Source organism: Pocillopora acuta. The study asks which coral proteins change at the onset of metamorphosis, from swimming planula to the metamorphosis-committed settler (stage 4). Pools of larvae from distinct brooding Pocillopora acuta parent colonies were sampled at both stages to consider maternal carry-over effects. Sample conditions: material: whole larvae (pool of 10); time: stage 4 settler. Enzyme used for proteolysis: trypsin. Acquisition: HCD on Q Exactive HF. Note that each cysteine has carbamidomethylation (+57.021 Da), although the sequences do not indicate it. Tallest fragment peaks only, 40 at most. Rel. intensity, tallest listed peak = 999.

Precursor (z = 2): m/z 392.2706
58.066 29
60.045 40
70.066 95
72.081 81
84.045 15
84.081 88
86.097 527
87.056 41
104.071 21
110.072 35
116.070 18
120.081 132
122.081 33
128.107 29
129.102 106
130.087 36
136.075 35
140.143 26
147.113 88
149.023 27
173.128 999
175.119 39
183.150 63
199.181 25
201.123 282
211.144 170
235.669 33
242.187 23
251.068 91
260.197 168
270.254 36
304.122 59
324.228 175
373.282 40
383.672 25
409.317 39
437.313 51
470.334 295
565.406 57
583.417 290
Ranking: {"SILPLLK": "high, 99%"}
Molecular formula: C38H70N8O9 | Matched intensity: 80% | Bonds covered: 5 of 6 | Observed mass: 782.527 Da
Identified fragments: 173.128: a2 | 86.097: imm L/I | 470.334: y4 | 583.417: y5 | 201.123: b2 | 324.228: ILP internal | 211.144: LP internal | 260.197: y2 | 129.102: y1-H2O | 70.066: imm P | 84.081: imm K-NH3 | 147.113: y1 | 183.150: LP-CO internal | 437.313: ILPL internal | 60.045: a1 | 373.282: y3 | 130.087: y1-NH3 | 235.669: y4++ | 242.187: y2-H2O